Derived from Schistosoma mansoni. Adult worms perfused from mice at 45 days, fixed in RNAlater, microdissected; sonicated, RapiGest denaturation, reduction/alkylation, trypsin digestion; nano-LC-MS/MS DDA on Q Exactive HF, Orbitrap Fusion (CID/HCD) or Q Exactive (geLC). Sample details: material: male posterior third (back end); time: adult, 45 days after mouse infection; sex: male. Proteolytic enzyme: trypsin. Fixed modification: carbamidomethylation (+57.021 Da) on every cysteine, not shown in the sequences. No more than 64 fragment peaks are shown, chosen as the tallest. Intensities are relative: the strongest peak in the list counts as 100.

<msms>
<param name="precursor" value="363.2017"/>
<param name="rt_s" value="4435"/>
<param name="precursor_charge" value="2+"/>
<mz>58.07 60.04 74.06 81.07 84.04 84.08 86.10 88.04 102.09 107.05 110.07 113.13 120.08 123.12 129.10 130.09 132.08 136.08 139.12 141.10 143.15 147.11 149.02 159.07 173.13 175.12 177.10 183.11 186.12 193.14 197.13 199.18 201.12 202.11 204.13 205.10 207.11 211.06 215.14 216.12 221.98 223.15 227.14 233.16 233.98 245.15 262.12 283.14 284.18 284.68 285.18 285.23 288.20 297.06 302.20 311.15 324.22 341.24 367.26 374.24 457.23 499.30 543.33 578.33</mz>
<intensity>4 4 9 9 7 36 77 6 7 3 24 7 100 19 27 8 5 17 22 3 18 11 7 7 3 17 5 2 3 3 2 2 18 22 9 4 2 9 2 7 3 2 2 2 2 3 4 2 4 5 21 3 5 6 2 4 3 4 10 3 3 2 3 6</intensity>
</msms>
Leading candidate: FGFGLGK
Match probability: 99%
Calculated mass: 724.3908 Da
Error: -2.7 ppm
Share of listed intensity explained: 45%
Protein's organism: Schistosoma mansoni
Stretches of unproven order: G4-L5
Annotated peaks:
84.08	Imm-K-NH3
86.10	Imm-L/I
120.08	Imm-F
129.10	y1-H2O
130.09	y1-NH3
147.11	y1
177.10	a2
186.12	y2-H2O
204.13	y2
205.10	b2
262.12	internal-GFG
374.24	y4
578.33	y6